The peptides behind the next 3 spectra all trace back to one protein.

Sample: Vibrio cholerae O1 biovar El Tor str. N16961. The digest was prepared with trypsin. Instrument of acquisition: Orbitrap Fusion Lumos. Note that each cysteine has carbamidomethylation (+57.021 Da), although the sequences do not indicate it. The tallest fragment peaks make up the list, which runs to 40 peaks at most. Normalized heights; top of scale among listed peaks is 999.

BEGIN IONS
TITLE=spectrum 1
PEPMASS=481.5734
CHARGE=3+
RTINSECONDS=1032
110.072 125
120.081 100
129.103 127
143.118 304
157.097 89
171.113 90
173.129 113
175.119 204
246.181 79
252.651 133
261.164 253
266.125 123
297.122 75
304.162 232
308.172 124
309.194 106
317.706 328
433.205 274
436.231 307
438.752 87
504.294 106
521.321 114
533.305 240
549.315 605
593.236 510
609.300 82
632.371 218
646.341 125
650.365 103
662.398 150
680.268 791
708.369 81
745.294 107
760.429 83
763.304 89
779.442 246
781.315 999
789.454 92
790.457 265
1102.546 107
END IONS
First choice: GLHQLITSCEER (0.99)
Peak labels: {"y6": 781.32, "y5": 680.27, "b5": 549.32, "y4": 593.24, "b4": 436.23, "a2": 143.12, "y3": 433.21, "y2": 304.16, "y1": 175.12, "b6": 662.40, "H immonium": 110.07, "b3": 308.17, "internal-HQ": 266.13, "a5": 521.32, "b2": 171.11, "y6-H2O": 763.30, "y4++": 297.12}

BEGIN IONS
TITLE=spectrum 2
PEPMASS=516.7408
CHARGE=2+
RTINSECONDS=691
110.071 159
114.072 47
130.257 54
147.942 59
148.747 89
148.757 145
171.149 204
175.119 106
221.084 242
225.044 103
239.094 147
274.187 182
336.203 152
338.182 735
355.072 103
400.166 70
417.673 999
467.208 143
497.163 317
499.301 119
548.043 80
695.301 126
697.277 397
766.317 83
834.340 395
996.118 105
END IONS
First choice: VVHEDDYR (0.99)
Peak labels: {"y6++": 417.67, "y2": 338.18, "y5": 697.28, "y6": 834.34, "internal-HEDD": 497.16, "a2": 171.15, "H immonium": 110.07, "b3": 336.20, "y7++": 467.21, "b6": 695.30, "y1": 175.12}

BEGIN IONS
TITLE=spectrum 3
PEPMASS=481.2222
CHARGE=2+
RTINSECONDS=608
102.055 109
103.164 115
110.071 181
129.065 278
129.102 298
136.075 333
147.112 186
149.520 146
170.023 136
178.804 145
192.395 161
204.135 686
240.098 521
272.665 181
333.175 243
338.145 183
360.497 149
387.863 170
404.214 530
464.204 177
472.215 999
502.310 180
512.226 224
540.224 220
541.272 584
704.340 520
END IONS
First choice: EQYHAEGK (0.99)
Peak labels: {"precursor-H2O++": 472.22, "y2": 204.14, "y5": 541.27, "y4": 404.21, "b2-H2O": 240.10, "y6": 704.34, "Y immonium": 136.08, "y1-H2O": 129.10, "y3": 333.18, "b4-H2O": 540.22, "y1": 147.11, "internal-HAE": 338.15, "H immonium": 110.07, "a1": 102.06}

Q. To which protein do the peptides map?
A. DUF4145 domain-containing protein (VC_0142, Q9KVK1).

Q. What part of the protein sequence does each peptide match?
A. EQYHAEGK (20-27), GLHQLITSCEER (28-39), VVHEDDYR (58-65).

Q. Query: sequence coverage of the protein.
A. 28 of 122 residues, which is 23%.